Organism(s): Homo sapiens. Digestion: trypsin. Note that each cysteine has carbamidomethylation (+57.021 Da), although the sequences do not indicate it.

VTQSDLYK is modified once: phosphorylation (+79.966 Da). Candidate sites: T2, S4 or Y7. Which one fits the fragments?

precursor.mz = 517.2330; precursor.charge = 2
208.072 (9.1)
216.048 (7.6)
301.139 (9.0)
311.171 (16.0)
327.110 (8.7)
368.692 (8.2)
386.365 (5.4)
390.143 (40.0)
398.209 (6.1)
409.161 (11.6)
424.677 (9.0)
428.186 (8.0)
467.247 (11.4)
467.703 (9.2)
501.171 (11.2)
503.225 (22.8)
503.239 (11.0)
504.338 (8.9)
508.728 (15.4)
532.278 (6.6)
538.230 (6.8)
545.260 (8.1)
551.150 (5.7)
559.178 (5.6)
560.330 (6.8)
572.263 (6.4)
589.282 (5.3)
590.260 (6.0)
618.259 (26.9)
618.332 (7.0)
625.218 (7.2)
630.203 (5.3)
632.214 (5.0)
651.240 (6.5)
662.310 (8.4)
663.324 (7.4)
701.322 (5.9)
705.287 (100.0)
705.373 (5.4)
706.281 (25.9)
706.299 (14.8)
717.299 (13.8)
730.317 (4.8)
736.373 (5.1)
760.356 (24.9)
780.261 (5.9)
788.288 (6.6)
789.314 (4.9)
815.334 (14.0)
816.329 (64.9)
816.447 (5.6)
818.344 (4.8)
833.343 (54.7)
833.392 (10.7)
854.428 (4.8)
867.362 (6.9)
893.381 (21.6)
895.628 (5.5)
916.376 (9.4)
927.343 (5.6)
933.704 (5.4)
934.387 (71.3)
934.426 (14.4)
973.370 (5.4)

The location is Y7: VTQSDLY[Phospho]K. y2 at 390.143, y3 at 503.225 and y4 at 618.259 can be explained by Y7 but not by S4. Compatible with y2 at 390.143, y5 at 705.287 and y6 at 833.343: Y7. Not compatible: T2.

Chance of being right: 99%
Fragment assignments: {"b3-H2O": 311.171, "y2": 390.143, "b4-H2O": 398.209, "y7 2+": 467.703, "y3": 503.225, "p-NH3 2+": 508.728, "internal SDLY[Phospho]": 559.178, "y4": 618.259, "y5": 705.287, "y6-H2O": 815.334, "y6-NH3": 816.329, "y6": 833.343, "y7-H2O": 916.376, "y7": 934.387}